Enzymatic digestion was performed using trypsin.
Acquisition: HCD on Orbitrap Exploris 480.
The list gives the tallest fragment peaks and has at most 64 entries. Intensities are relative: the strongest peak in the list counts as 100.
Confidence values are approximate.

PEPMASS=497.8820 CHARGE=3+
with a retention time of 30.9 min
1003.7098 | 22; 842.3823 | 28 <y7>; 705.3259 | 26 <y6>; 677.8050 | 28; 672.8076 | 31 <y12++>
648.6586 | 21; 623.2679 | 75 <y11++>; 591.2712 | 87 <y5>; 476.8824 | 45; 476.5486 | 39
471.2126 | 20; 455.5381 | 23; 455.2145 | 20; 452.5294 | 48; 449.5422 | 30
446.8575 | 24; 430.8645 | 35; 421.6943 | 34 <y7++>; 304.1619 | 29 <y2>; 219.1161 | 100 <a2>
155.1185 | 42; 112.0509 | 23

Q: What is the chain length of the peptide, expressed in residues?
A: The peptide is 13 residues long.

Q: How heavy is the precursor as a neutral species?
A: 1490.624 Da, i.e. (m/z − 1.00728) × 3.

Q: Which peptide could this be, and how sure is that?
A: M(ox)VGQAM(ox)HNASEER [0.99]

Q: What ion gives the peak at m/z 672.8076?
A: The ion observed at m/z 672.8076 is y12++. It represents the last 12 residues (VGQAMHNASEER), charge 2+.

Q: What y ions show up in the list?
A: y2, y5, y6, y7, y11 and y12.